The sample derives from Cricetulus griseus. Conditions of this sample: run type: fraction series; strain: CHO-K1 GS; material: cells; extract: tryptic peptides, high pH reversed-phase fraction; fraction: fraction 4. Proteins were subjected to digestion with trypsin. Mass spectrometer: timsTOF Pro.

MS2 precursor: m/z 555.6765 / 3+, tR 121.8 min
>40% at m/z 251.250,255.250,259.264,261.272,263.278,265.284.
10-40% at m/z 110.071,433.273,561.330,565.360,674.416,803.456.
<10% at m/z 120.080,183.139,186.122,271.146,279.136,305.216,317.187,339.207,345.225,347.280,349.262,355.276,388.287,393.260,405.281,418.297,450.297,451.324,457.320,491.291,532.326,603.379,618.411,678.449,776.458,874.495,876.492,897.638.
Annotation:
m/z 451.324: y1 +K[+304.2071]
m/z 565.360: y2 +N
m/z 678.449: y3 +L
m/z 433.273: b1 +[+304.2071]-Q
m/z 561.330: b2 +Q
m/z 674.416: b3 +L
m/z 803.456: b4 +E
m/z 874.495: b5 +A
m/z 405.281: a1
m/z 305.216: whole tag
Match: [+304.2071]-QQLEALLNK[+304.2071]
P(correct): 0.99
Modified residues: a TMTpro tag on the N-terminus and a TMTpro tag on K9; Calculated monoisotopic mass: 1664.0118 Da; Backbone bonds with an ion: 8 of 8; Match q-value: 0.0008; Protein: N-alpha-acetyltransferase 38, NatC auxiliary subunit (LOC103159087, A0A3L7GMQ5); Position in protein: 43-51; Protein's organism: Cricetulus griseus; Residues whose order the peaks leave open: none